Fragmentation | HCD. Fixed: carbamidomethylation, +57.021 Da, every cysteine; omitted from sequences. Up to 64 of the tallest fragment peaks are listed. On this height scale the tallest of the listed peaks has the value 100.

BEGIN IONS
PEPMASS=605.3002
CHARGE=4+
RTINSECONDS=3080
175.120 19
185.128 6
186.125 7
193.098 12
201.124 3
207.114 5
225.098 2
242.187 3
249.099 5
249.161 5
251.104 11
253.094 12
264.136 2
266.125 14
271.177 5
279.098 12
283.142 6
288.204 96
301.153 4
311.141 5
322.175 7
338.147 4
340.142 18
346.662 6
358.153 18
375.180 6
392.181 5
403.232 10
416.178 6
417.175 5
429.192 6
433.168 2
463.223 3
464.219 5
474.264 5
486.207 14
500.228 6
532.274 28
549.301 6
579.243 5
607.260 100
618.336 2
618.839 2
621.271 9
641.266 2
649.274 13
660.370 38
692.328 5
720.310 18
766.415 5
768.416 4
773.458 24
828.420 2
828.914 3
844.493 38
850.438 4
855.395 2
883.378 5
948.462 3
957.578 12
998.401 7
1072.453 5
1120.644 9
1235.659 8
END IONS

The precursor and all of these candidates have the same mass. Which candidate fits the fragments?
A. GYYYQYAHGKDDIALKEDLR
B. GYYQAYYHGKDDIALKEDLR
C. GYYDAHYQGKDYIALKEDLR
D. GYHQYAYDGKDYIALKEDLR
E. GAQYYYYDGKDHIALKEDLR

The answer is D, GYHQYAYDGKDYIALKEDLR. Matched b and y ions: 8 for A, 8 for B, 13 for C, 19 for D and 8 for E.

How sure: confident
Annotated peaks:
ion	m/z
y1	175.120
internal IA	185.128
internal GK	186.125
a2	193.098
internal LK	242.187
internal YD-CO	251.104
internal HQ	266.125
y2-NH3	271.177
internal YD	279.098
y2	288.204
internal DGK	301.153
y5-NH3++	322.175
b3-H2O	340.142
b3	358.153
internal DYI	392.181
y3	403.232
internal DGKD	416.178
internal YHQ	429.192
internal DYIA	463.223
internal YDGK	464.219
y12+++	474.264
b4	486.207
internal HQYA	500.228
y4	532.274
y10++	618.336
y10++ isotope	618.839
b11-NH3++	641.266
b5	649.274
y5	660.370
b6	720.310
y13++	768.416
y6	773.458
y7	844.493
b7	883.378
y8	957.578
b8	998.401
y9	1120.644
y10	1235.659